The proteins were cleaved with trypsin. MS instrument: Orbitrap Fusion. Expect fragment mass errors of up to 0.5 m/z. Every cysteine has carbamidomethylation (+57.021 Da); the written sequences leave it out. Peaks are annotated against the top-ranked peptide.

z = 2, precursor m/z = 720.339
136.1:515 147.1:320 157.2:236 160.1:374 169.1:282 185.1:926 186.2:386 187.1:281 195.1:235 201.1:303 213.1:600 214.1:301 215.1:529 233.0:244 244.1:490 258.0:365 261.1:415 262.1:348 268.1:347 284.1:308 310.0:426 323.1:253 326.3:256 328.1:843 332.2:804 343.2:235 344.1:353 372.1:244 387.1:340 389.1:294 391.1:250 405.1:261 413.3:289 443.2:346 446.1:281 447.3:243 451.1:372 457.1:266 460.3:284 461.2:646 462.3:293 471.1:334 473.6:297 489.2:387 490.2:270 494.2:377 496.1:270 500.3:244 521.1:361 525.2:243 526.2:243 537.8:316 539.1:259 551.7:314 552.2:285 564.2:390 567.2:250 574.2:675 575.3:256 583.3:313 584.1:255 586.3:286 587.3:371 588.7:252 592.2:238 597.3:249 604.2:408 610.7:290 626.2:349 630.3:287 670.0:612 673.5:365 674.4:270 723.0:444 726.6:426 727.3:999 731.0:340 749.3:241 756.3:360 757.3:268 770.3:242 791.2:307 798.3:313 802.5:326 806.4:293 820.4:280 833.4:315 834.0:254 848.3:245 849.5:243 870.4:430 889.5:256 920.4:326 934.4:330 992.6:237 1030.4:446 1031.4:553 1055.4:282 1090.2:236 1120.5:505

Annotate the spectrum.
147.1 = y1 +K, 261.1 = y3 +GG, 332.2 = y4 +A, 461.2 = y5 +E, 574.2 = y6 +I, 673.5 = y7 +V, 820.4 = y8 +M[Oxidation], 934.4 = y9 +N, 604.2 = y11++ +LC, 233.0 = b2 +MT, 215.1 = b2-H2O, 749.3 = b6-H2O, 848.3 = b7-H2O, 592.2 = a5, 575.3 = y6 isotope

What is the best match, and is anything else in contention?
MTLCNM[Oxidation]VIEAGGK [secure]